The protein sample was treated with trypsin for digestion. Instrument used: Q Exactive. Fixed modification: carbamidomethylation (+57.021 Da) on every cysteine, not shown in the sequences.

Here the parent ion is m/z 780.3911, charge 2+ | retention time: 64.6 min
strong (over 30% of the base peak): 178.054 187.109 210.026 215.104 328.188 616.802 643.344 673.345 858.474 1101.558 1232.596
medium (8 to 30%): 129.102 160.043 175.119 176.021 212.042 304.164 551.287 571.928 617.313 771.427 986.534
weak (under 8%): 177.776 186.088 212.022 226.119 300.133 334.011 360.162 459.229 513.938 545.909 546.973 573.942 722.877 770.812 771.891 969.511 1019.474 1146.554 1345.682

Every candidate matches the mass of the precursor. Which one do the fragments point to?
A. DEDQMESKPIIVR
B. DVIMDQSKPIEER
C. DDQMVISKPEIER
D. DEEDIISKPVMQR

B

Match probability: 0.99
Peak identities: y1 = 175.119, a2 = 187.109, b2 = 215.104, y2 = 304.164, b3 = 328.188, internal-IMD = 360.162, b4 = 459.229, y9^2+ = 551.287, y10^2+ = 616.802, y5 = 643.344, y11^2+ = 673.345, y12^2+ = 722.877, parent-NH3^2+ = 771.891, y7 = 858.474, y8-NH3 = 969.511, y8 = 986.534, y9 = 1101.558, y10 = 1232.596, y11 = 1345.682